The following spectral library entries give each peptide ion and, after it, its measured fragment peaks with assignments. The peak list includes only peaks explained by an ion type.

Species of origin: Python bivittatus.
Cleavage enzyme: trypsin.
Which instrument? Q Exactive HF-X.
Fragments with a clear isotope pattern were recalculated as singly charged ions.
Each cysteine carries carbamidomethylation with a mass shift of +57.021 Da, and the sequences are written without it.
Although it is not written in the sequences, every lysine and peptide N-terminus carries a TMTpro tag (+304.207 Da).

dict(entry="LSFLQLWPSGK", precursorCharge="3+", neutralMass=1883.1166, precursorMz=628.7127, peaks=[(120.0811, 67, "F immonium"), (157.0971, 49, "internal-PS-CO"), (159.0918, 624, "W immonium"), (185.0921, 43, "internal-PS"), (242.1498, 59, "internal-LQ"), (305.2143, 51, "cleaved tag"), (390.3039, 27, "a1"), (418.2984, 95, "b1"), (451.3201, 60, "y1"), (487.3199, 28, "b2-H2O"), (505.3308, 112, "b2"), (508.3415, 216, "y2"), (577.3621, 19, "y3-H2O"), (595.3733, 306, "y3"), (624.4036, 35, "a3"), (634.3885, 58, "b3-H2O"), (652.3990, 529, "b3"), (674.4160, 19, "y4-H2O"), (692.4261, 999, "y4"), (737.4865, 31, "a4"), (765.4823, 413, "b4"), (865.5457, 55, "a5"), (878.5038, 50, "y5"), (893.5417, 682, "b5"), (978.6335, 39, "a6"), (1006.6250, 259, "b6"), (1192.7070, 67, "b7")])
Assignment confidence: 99%

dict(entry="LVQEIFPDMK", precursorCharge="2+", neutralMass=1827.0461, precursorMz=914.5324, peaks=[(120.0810, 40, "F immonium"), (305.2143, 235, "cleaved tag"), (357.1765, 37, "internal-VQE"), (390.3034, 224, "a1"), (418.2985, 631, "b1"), (451.3199, 283, "y1"), (489.3723, 51, "a2"), (517.3671, 395, "b2"), (582.3606, 507, "y2"), (617.4307, 31, "a3"), (645.4259, 261, "b3"), (697.3882, 54, "y3"), (746.4740, 95, "a4"), (774.4681, 658, "b4"), (794.4403, 999, "y4"), (859.5569, 108, "a5"), (887.5523, 567, "b5"), (941.5084, 479, "y5"), (1006.6256, 83, "a6"), (1034.6205, 440, "b6"), (1054.5924, 143, "y6"), (1183.6372, 73, "y7"), (1246.7004, 134, "b8"), (1294.6710, 55, "y8-NH3"), (1311.6949, 61, "y8"), (1377.7393, 33, "b9"), (1410.7629, 80, "y9"), (1828.0527, 621, "precursor")])
Assignment confidence: 99%

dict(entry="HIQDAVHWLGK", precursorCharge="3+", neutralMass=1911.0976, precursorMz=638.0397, peaks=[(110.0716, 999, "H immonium"), (159.0917, 67, "W immonium"), (296.1507, 75, "internal-HW-CO"), (305.2145, 81, "cleaved tag"), (308.1717, 25, "internal-AVH"), (315.1300, 24, "internal-QDA"), (324.1454, 74, "internal-HW"), (414.2787, 44, "a1"), (442.2737, 167, "b1"), (451.3203, 94, "y1"), (508.3419, 320, "y2"), (555.3578, 91, "b2"), (621.4261, 286, "y3"), (683.4162, 83, "b3"), (798.4432, 447, "b4"), (807.5057, 159, "y4"), (841.4849, 56, "a5"), (869.4807, 468, "b5"), (940.5542, 89, "a6"), (944.5643, 70, "y5"), (968.5490, 322, "b6"), (1077.6130, 56, "a7"), (1105.6078, 137, "b7")])
Assignment confidence: 99%

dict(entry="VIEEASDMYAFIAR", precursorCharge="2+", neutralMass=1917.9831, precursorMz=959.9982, peaks=[(120.0810, 155, "F immonium"), (136.0757, 163, "Y immonium"), (175.1190, 403, "y1"), (305.2144, 410, "cleaved tag"), (376.2880, 457, "a1"), (404.2830, 999, "b1"), (517.3670, 275, "b2"), (577.3451, 100, "y5"), (646.4097, 210, "b3"), (775.4535, 184, "b4"), (846.4882, 296, "b5"), (871.4498, 459, "y7"), (1030.5367, 116, "b7-H2O"), (1048.5487, 453, "b7"), (1144.5457, 410, "y10"), (1179.5872, 256, "b8"), (1273.5868, 354, "y11"), (1413.6903, 102, "b10")])
Assignment confidence: 99%

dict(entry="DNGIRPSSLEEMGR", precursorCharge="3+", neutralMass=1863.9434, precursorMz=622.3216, peaks=[(112.0873, 124, "R-NH3 immonium"), (158.0925, 144, "y1-NH3"), (175.1190, 254, "y1"), (215.1139, 91, "y2-NH3"), (232.1404, 51, "y2"), (346.1544, 61, "y3-NH3"), (363.1809, 254, "y3"), (420.2413, 189, "b1"), (492.2236, 164, "y4"), (591.3060, 200, "b3"), (821.3812, 95, "y7"), (843.4654, 56, "b5-NH3"), (860.4907, 80, "b5"), (908.4147, 112, "y8"), (987.4507, 95, "y9-H2O"), (1005.4670, 814, "y9"), (1131.6101, 55, "b8"), (1144.5417, 183, "y10-NH3"), (1244.6929, 47, "b9"), (1314.6464, 55, "y12-NH3"), (1373.7355, 143, "b10"), (1428.6913, 152, "y13-NH3"), (1445.7159, 999, "y13"), (1474.7821, 96, "a11"), (1502.7773, 226, "b11"), (1864.9496, 997, "precursor")])
Assignment confidence: 99%

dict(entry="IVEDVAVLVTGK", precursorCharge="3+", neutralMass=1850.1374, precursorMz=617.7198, peaks=[(143.1178, 17, "internal-VA-CO"), (171.1130, 15, "internal-VA"), (185.1648, 62, "internal-VL-CO"), (201.1234, 34, "internal-VT"), (213.1599, 41, "internal-VL"), (245.0766, 32, "internal-ED"), (305.1979, 12, "y3 2+"), (305.2140, 27, "cleaved tag"), (314.2072, 18, "internal-LVT"), (344.1450, 36, "internal-VED"), (390.3033, 11, "a1"), (418.2981, 90, "b1"), (451.3197, 115, "y1"), (508.3412, 435, "y2"), (517.3668, 79, "b2"), (591.3784, 12, "y3-H2O"), (609.3889, 497, "y3"), (646.4092, 54, "b3"), (690.4466, 24, "y4-H2O"), (708.4567, 188, "y4"), (743.4259, 12, "b4-H2O"), (761.4360, 773, "b4"), (803.5305, 13, "y5-H2O"), (821.5413, 68, "y5"), (832.5093, 74, "a5"), (860.5040, 571, "b5"), (913.5293, 10, "b6-H2O"), (931.5411, 999, "b6"), (1002.6133, 11, "a7"), (1030.6093, 254, "b7"), (1143.6934, 32, "b8")])
Assignment confidence: 99%